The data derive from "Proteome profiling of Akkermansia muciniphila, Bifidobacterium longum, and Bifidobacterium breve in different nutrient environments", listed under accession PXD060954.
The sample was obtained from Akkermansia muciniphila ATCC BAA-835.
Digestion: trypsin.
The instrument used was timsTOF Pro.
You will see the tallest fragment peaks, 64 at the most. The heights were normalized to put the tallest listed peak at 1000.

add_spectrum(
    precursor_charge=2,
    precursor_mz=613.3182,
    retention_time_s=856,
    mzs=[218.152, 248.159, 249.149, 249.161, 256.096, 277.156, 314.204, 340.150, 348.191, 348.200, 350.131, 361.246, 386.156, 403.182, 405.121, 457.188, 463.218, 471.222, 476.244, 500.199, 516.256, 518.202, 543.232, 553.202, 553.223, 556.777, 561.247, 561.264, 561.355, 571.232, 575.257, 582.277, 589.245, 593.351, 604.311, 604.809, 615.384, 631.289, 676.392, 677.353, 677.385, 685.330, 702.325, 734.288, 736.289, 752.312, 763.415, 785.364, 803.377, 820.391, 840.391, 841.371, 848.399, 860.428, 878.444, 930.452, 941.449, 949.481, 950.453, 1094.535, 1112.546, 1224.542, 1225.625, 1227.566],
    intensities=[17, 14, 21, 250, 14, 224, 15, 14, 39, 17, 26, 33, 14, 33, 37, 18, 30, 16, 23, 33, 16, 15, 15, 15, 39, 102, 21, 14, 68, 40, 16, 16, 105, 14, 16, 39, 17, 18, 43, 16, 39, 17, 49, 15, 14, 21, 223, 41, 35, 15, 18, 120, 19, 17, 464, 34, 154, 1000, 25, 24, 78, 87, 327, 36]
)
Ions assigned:
| m/z | ion |
|---|---|
| 248.16 | y2 |
| 361.25 | y3 |
| 561.36 | y5 |
| 676.39 | y6 |
| 763.42 | y7 |
| 878.44 | y8 |
| 949.48 | y9 |
| 1112.55 | y10 |
| 556.78 | y10^2 |
| 277.16 | b2 |
| 348.19 | b3 |
| 463.22 | b4 |
| 752.31 | b7 |
| 860.43 | y8-H2O |
| 1094.54 | y10-H2O |
| 734.29 | b7-H2O |
| 249.16 | a2 |
| 604.31 | precursor-H2O^2 |
| 604.81 | precursor-NH3^2 |
| 1225.63 | precursor |
| 350.13 | internal-YAD |
| 403.18 | internal-SDSL |
| 405.12 | internal-DSDS |
Rank 1: LYADSDSLITK
Confidence: firm, 99%
PTMs: none
Chemical formula: C54H88N12O20
Theoretical neutral mass: 1224.6238 Da
Mass error: -1.6 ppm
Protein: Fe-S metabolism associated SufE (Amuc_1753, B2UML5)